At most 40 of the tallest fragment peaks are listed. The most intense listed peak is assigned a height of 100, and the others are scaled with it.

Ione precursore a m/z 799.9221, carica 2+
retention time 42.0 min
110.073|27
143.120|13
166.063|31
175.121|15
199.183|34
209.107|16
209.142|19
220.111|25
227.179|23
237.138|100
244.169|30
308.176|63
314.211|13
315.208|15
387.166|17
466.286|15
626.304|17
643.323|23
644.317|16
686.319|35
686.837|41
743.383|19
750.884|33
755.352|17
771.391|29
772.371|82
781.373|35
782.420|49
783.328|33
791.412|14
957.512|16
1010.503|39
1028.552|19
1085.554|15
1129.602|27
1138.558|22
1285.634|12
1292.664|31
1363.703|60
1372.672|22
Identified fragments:
175.12  y1 +R
466.29  y3 +KY
1010.50  y8
1138.56  y9 +Q
1285.63  y10 +F
643.32  y10(2+)
1372.67  y11 +S
686.84  y11(2+)
743.38  y12(2+) +L
227.18  b2 +IL
314.21  b3 +S
199.18  a2
791.41  p-NH3(2+)
Interpretation: ILSFQSENVDKYR
Assignment confidence: 0.99
Close rivals: none in contention
Mods: none
Chemical formula: C71H111N19O23
Precursor error: +12.3 ppm
Share of listed intensity explained: 25%
Bonds covered: 7 of 12
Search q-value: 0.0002
Order taken from the database: S6-D10, K11-Y12

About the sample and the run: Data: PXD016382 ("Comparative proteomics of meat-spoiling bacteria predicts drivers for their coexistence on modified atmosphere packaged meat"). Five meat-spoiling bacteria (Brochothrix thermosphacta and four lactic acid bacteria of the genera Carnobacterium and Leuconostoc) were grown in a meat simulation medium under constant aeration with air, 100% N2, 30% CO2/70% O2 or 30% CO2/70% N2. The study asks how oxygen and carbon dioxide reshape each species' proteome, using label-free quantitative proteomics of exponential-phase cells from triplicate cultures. Conditions of this sample: material: bacterial cells; medium: meat simulation medium; time: exponential growth phase. Proteins were digested with trypsin. Spectra from Q Exactive HF-X, fragmentation method HCD.